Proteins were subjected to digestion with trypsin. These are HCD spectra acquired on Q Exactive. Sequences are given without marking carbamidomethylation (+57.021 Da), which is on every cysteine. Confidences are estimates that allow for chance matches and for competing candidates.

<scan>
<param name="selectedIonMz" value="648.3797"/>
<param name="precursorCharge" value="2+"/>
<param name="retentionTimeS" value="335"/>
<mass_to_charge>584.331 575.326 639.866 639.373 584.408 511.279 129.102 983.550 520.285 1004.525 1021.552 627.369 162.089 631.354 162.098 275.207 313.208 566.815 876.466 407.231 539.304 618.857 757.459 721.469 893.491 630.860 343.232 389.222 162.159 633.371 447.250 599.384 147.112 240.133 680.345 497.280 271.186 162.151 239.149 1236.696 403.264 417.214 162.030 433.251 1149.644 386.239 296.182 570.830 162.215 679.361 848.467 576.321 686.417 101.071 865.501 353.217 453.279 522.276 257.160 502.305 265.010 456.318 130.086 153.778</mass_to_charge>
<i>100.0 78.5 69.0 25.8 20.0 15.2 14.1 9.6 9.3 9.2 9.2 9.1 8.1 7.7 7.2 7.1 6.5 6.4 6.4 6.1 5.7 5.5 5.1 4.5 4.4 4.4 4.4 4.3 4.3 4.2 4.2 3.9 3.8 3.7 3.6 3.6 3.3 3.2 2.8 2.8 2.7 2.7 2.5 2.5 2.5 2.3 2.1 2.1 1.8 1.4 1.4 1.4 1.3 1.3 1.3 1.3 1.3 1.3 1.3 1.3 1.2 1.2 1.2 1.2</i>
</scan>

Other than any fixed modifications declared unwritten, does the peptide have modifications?
None.

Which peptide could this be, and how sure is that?
* RRPEASPVQKK (confident, 99%)

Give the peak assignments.
575.326 = b10++, 639.866 = parent-NH3++, 639.373 = parent-H2O++, 511.279 = b9++, 129.102 = y1-H2O, 983.550 = y9, 1004.525 = b9-NH3, 1021.552 = b9, 275.207 = y2, 313.208 = b2, 566.815 = b10-NH3++, 876.466 = b8-NH3, 539.304 = b4, 757.459 = y7, 893.491 = b8, 447.250 = b8++, 599.384 = y5, 147.112 = y1, 680.345 = b6-NH3, 403.264 = y3, 1149.644 = b10, 386.239 = y3-NH3, 296.182 = b2-NH3, 679.361 = b6-H2O, 686.417 = y6, 101.071 = imm(Q), 865.501 = a8, 453.279 = internal-PVQK, 522.276 = b4-NH3, 257.160 = internal-QK, 130.086 = y1-NH3